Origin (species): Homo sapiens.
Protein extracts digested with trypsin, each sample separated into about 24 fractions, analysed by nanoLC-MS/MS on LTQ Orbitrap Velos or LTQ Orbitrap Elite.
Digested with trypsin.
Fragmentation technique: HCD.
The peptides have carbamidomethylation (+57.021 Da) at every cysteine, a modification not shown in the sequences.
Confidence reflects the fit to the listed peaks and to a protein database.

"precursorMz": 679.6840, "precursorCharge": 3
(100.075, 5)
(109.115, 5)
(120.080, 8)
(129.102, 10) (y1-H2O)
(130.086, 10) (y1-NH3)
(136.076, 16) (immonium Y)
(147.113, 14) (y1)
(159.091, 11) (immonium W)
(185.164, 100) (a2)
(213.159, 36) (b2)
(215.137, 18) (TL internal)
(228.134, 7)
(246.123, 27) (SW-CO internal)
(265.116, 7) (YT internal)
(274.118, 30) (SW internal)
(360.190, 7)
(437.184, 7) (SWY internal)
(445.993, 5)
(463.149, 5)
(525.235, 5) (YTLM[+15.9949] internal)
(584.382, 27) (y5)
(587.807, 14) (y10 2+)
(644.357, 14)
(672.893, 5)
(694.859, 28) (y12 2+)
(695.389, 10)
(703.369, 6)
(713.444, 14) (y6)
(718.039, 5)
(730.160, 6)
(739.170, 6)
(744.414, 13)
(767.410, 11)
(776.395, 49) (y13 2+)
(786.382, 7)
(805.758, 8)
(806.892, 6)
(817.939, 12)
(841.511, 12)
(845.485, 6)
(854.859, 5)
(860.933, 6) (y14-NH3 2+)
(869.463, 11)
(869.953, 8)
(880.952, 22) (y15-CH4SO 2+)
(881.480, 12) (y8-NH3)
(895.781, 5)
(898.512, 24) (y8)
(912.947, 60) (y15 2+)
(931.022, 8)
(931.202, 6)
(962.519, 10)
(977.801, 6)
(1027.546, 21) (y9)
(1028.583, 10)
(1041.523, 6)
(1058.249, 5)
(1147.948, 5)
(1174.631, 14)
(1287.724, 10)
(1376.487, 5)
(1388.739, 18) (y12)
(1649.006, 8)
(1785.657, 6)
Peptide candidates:
  LVSWYTLM[+15.9949]EGQEPIARK [0.99]
Theoretical neutral mass: 2036.0401 Da; Precursor error: -4.9 ppm; Intensity explained: 67%; Neutral mass: 2036.030 Da; Residues whose order the peaks leave open: L1-V2, S3-W4, T6-L7, G10-Q11, P13-R16